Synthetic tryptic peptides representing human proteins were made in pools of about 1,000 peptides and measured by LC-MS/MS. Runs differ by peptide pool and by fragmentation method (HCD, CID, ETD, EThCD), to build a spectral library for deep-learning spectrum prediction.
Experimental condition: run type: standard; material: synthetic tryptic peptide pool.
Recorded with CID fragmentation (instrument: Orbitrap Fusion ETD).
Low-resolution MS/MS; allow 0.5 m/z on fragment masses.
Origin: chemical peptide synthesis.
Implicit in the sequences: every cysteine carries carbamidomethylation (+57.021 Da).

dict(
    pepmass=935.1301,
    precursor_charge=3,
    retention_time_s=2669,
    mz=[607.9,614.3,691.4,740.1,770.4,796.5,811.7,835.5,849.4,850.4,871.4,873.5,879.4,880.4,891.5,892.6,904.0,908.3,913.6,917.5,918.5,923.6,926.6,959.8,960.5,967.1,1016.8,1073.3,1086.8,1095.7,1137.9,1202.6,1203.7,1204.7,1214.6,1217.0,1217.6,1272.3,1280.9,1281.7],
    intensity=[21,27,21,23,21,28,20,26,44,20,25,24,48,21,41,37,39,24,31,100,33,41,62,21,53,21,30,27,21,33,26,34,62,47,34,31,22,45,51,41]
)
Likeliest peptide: EELSAELLHLSLNTDVCHQPCIPK
How sure: 90%
Other possibilities: -
Calculated monoisotopic mass: 2802.3681 Da; Neutral mass: 2802.368 Da; Residues whose order the peaks leave open: S4-A5, L10-C17, H18-Q19, P20-I22, P23-K24
Peaks accounted for: 614.3 -> y5; 811.7 -> y21+++; 849.4 -> y22+++; 879.4 -> y7; 880.4 -> y7 isotope; 891.5 -> y15++; 959.8 -> y16++; 1016.8 -> y17++; 1073.3 -> y18++; 1095.7 -> b19++; 1137.9 -> y19++; 1217.0 -> y21++; 1280.9 -> b22++